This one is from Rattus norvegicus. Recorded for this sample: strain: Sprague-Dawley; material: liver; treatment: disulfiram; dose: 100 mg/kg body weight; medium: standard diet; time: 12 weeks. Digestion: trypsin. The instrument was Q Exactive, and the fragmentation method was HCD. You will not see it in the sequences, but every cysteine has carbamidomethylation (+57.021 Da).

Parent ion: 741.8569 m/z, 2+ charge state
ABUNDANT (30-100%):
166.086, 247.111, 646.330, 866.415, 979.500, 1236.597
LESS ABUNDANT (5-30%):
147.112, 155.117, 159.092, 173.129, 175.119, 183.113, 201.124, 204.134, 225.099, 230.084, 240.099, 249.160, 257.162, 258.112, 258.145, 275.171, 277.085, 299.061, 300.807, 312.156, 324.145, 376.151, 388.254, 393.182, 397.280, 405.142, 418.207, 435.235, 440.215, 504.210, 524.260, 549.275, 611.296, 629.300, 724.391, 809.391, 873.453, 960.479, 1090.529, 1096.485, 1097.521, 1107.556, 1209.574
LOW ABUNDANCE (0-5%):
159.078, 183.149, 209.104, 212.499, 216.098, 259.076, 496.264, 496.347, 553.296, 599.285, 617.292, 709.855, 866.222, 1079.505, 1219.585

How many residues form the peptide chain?
Residues: 12.

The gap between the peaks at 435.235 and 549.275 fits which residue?
The step is 114.040; asparagine (N) has residue mass 114.043 and matches it.

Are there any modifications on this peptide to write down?
Reportable modification: yes; oxidation on M2.

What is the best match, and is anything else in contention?
VM[+15.9949]EQLGYPNPYR, probability 99%

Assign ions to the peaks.
y7: 866.415
y5: 646.330
y10: 1236.597
y8: 979.500
b2: 247.111
y1: 175.119
y9: 1107.556
y6: 809.391
y3: 435.235
b3: 376.151
internal-M[+15.9949]EQ: 405.142
internal-M[+15.9949]E: 277.085
b2-CH4SO: 183.113
b4: 504.210
y4: 549.275
y3-NH3: 418.207
b3-CH4SO: 312.156
y9-NH3: 1090.529
b4-CH4SO: 440.215
y5-NH3: 629.300
b5: 617.292
internal-M[+15.9949]E-H2O: 259.076
b5-CH4SO: 553.296
y10-NH3: 1219.585
b5-H2O: 599.285
p-CH4SO 2+: 709.855
Likely interfering peptide: VTWHSPCEVLQK (2+, m/z 742.37): y1 147.112, b2 201.124, y2 275.171, y3 388.254, b4 524.260, b5 611.296, y7 873.453, y8 960.479, b9 1096.485, b10 1209.574